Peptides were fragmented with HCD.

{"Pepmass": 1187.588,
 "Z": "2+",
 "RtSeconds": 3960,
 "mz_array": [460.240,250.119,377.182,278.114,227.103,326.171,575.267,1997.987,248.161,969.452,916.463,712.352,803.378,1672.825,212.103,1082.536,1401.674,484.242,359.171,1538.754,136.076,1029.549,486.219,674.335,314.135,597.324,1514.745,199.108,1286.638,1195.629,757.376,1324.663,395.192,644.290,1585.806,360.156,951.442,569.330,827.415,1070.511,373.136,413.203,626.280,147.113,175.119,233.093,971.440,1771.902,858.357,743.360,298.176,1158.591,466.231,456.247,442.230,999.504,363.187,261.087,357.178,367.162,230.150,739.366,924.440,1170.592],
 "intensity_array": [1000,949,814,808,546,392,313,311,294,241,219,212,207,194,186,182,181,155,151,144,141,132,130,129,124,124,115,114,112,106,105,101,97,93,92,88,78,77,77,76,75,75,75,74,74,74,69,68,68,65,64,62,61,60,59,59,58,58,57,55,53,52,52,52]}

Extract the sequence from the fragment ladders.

Precursor (2+) at m/z 1187.588: neutral mass 2373.161 Da.

Stepping through the y ions from the C-terminus, beginning from water plus a proton (19.018):
y1 147.113: +128.095 = K
y2 248.161: +101.048 = T
y3 363.187: +115.026 = D
y4 460.240: +97.053 = P
y5 575.267: +115.027 = D
y6 674.335: +99.068 = V
y7 803.378: +129.043 = E
y8 916.463: +113.085 = L/I
y9 1029.549: +113.086 = L/I
y10 1158.591: +129.042 = E
y11 1286.638: +128.047 = Q
y12 1401.674: +115.036 = D
y13 1514.745: +113.071 = L/I
y15 1672.825: +158.080 = possibly A + S, or G + T (order not shown)
y16 1771.902: +99.077 = V
y18 1997.987: +226.085 = possibly E + P (order not shown)
Delta (MH+ - last y): 376.18 = a stretch that the mass alone does not identify

The b series goes from the N-terminus, and its starting value is a proton (1.007):
b2 278.114: +277.107 = possibly N + Y (order not shown)
b3 377.182: +99.068 = V

Together the steps give {277.107}V{226.085}V{158.080}LDQELLEVDPDTK, with each open stretch written as its mass. Mass does not tell L from I, so L stands for either.

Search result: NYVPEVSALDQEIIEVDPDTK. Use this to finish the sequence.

- NY: calculated 277.106, observed 277.107
- PE: calculated 226.095, observed 226.085
- SA: calculated 158.069, observed 158.080
The peptide's calculated mass is 2373.159 Da.

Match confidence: secure, 99%
Explained peaks: 136.076 Imm-Y | 147.113 y1 | 199.108 int(PE-28) | 227.103 int(PE) | 230.150 y2-18 | 248.161 y2 | 250.119 a2 | 261.087 b2-17 | 278.114 b2 | 314.135 int(PDT) | 326.171 int(VPE) | 357.178 int(LDQ) | 359.171 b3-18 | 360.156 b3-17 | 363.187 y3 | 373.136 int(DQE) | 377.182 b3 | 413.203 int(PEVS) | 442.230 y4-18 | 460.240 y4 | 484.242 int(PEVSA) | 486.219 int(LDQE) | 575.267 y5 | 597.324 int(PEVSAL) | 674.335 y6 | 803.378 y7 | 916.463 y8 | 999.504 y18(2+) | 1029.549 y9 | 1070.511 b10-18 | 1158.591 y10 | 1286.638 y11 | 1401.674 y12 | 1514.745 y13 | 1585.806 y14 | 1672.825 y15 | 1771.902 y16 | 1997.987 y18